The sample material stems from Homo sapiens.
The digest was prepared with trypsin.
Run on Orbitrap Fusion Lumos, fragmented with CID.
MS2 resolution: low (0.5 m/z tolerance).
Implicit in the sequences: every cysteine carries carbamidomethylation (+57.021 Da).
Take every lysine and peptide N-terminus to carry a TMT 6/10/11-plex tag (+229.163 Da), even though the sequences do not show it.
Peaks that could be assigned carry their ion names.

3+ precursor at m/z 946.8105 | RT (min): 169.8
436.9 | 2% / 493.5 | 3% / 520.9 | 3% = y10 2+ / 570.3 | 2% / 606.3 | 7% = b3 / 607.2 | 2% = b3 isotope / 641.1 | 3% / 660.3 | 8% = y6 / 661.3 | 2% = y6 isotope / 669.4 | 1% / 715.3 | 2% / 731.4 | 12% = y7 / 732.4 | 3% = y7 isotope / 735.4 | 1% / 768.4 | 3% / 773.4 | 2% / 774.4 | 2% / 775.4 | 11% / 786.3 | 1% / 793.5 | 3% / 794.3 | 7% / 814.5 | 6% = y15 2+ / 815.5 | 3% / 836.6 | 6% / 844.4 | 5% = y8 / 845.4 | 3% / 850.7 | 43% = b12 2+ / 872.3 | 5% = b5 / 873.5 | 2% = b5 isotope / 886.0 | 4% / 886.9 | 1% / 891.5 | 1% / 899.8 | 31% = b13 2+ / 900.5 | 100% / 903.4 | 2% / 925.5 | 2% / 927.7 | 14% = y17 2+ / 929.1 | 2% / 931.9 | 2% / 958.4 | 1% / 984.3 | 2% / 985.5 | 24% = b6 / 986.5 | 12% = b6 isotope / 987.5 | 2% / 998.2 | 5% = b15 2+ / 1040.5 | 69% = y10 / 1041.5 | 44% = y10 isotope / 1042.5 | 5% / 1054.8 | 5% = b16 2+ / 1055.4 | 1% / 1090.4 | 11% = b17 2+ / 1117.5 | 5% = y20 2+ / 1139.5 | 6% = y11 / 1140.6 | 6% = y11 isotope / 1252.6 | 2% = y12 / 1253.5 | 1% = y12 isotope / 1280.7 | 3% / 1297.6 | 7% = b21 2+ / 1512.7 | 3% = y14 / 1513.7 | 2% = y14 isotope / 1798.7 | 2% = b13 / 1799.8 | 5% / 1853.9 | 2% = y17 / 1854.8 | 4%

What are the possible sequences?
#1 FNDEHIPES(fo)PYLVPVIAPSDDAR	85%

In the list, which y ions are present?
y6, y7, y8, y10, y11, y12, y14, y15, y17 and y20.

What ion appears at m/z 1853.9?
Peak at m/z 1853.9, assigned y17: the last 17 residues (PESPYLVPVIAPSDDAR), charge 1+.